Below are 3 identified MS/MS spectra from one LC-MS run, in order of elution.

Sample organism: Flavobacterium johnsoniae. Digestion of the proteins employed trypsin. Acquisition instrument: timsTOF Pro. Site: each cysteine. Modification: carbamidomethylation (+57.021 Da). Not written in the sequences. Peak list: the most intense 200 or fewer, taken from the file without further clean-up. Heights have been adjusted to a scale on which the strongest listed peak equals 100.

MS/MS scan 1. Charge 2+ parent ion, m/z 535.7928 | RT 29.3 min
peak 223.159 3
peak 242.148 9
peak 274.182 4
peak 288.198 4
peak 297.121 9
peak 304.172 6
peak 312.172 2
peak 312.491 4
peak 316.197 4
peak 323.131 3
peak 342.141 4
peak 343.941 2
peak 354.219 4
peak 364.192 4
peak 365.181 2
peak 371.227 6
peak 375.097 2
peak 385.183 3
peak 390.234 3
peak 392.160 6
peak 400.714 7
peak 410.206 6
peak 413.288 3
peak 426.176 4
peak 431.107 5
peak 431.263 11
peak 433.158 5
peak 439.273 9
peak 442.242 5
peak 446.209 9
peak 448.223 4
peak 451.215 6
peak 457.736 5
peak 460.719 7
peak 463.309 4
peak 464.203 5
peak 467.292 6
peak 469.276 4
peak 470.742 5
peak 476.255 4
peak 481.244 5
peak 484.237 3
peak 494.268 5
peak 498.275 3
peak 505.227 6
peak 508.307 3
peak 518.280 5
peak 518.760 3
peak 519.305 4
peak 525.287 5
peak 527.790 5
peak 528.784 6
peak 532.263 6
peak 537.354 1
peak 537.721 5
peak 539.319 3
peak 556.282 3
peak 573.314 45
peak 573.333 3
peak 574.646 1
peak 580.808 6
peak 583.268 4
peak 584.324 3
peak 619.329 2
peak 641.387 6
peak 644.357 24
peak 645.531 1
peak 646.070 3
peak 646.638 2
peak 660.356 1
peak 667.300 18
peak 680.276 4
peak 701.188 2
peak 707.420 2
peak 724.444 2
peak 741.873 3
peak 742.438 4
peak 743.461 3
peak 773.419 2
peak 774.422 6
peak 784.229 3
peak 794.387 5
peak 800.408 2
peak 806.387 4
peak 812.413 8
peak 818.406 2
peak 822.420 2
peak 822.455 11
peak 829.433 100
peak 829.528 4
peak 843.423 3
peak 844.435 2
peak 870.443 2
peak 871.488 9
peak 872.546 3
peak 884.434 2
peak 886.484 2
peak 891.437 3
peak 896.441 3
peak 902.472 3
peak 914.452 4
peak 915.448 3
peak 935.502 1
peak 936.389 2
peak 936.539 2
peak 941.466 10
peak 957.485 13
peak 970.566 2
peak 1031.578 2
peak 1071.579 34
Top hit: LQGQAPGMLR
P(correct): 0.99
Fragment matches: 242.148 [b2] | 288.198 [y2] | 385.183 [internal-QGQA] | 410.206 [b4-17] | 470.742 [y9-17^2+] | 476.255 [y4] | 481.244 [b5-17] | 498.275 [b5] | 556.282 [y5-17] | 573.314 [y5] | 644.357 [y6] | 812.413 [y8-17] | 829.433 [y8] | 957.485 [y9]

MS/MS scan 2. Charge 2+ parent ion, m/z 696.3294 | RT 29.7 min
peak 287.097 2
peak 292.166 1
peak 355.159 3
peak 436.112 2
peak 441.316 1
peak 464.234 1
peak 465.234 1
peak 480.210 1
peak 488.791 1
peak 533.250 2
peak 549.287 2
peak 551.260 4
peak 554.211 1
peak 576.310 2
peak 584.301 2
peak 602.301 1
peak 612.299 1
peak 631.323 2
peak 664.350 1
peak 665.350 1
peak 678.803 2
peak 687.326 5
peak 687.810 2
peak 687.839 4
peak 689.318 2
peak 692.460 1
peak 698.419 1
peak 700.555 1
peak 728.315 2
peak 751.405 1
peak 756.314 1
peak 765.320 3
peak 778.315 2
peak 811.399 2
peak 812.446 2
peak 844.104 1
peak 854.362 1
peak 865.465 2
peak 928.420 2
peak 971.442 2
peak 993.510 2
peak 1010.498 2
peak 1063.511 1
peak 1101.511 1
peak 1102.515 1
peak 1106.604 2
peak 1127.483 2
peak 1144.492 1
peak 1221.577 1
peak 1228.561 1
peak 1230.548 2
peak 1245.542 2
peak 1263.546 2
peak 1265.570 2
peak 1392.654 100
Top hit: KYECFLSSETK
P(correct): 0.90
Fragment matches: 292.166 [b2] | 464.234 [y4] | 533.250 [y5-18] | 551.260 [y5] | 664.350 [y6] | 687.326 [precursor-18^2+] | 687.810 [precursor-17^2+] | 728.315 [b5] | 928.420 [b7] | 971.442 [y8] | 1127.483 [b9-17] | 1144.492 [b9] | 1245.542 [b10] | 1263.546 [y10]

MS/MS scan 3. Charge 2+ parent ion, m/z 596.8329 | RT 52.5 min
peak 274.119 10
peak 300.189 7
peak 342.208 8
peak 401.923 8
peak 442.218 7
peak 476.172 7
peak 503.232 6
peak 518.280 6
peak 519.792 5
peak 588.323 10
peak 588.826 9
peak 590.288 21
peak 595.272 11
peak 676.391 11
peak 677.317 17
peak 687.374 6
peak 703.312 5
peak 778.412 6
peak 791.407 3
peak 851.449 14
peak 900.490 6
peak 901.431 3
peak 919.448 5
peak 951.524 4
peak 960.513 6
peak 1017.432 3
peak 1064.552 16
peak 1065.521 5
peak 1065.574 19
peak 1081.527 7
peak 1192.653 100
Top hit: KNVFSVLEEK
P(correct): 0.90
Fragment matches: 342.208 [b3] | 518.280 [y4] | 588.323 [precursor-17^2+] | 588.826 [precursor-17^2+ iso1] | 851.449 [y7] | 900.490 [b8-17] | 1064.552 [y9] | 1192.653 [precursor]